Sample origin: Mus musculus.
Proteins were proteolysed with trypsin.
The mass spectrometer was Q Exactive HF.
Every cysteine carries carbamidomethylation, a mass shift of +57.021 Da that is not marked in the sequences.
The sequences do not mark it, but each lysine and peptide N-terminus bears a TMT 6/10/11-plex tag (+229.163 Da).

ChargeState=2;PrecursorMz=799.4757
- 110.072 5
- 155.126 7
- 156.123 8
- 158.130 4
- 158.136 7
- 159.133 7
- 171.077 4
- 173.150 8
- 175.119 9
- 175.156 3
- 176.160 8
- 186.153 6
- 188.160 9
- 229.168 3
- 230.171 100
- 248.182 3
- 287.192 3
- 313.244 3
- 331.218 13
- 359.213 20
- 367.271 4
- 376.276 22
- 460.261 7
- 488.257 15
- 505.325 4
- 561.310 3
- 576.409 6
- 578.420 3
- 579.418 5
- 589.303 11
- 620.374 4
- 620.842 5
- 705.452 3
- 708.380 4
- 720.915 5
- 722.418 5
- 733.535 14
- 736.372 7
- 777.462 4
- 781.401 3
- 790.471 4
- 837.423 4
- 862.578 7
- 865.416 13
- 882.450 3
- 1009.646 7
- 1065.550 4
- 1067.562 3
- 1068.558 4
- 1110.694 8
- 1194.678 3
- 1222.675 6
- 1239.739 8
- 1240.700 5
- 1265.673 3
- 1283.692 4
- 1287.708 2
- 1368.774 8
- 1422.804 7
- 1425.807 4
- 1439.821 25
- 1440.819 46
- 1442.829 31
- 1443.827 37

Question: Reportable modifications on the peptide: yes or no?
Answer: The answer is no.

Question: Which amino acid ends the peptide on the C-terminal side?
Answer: K, that is, lysine.

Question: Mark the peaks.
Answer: 230.171 = tag ion, 331.218 = a1+, 359.213 = b1+, 376.276 = y1+, 460.261 = a2+, 488.257 = b2+, 505.325 = y4++, 561.310 = a3+, 589.303 = b3+, 620.374 = y6++, 708.380 = a4+, 733.535 = y2+, 736.372 = b4+, 790.471 = precursor-H2O++, 837.423 = a5+, 862.578 = y3+, 865.416 = b5+, 1009.646 = y4+, 1110.694 = y5+, 1194.678 = a6+, 1222.675 = b6+, 1239.739 = y6+

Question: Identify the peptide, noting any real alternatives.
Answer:
1) EETFEKK: 0.99

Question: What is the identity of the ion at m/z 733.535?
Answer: m/z 733.535: y2+, the last 2 residues (KK), charge 1+.

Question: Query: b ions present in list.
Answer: b1, b2, b3, b4, b5 and b6.

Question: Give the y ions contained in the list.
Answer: y1, y2, y3, y4, y5 and y6.